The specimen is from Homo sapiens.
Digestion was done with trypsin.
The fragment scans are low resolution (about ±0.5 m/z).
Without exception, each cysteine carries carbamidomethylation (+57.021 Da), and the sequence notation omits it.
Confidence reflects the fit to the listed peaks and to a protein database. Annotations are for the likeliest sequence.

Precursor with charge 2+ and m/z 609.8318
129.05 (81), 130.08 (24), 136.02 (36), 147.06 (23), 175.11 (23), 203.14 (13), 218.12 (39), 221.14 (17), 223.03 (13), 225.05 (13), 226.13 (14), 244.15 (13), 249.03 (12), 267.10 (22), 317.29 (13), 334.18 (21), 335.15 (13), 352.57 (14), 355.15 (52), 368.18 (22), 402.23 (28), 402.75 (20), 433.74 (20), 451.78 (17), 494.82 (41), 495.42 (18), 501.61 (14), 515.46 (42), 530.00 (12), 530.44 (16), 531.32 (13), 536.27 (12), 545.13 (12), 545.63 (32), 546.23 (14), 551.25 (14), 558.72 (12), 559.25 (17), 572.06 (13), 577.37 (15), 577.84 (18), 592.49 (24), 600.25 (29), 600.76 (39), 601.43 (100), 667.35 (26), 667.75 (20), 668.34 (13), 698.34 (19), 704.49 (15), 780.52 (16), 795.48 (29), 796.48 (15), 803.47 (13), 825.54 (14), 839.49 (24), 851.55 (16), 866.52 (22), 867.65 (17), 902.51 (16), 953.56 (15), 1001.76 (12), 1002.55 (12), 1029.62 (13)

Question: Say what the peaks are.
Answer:
mz,ion
147.06,y1 +K
218.12,y2 +A
317.29,y3 +V
515.46,y5 +VV
780.52,y7 +HQ
851.55,y8 +A
494.82,y9²⁺ +H
368.18,b3 +TEH
704.49,b6 +AHQ
803.47,b7 +V
902.51,b8 +V
129.05,y1-H2O
203.14,a2
600.76,p-H2O²⁺

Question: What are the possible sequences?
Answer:
#1 TEHAHQVVVAK (0.99)

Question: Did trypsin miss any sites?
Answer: No site was missed.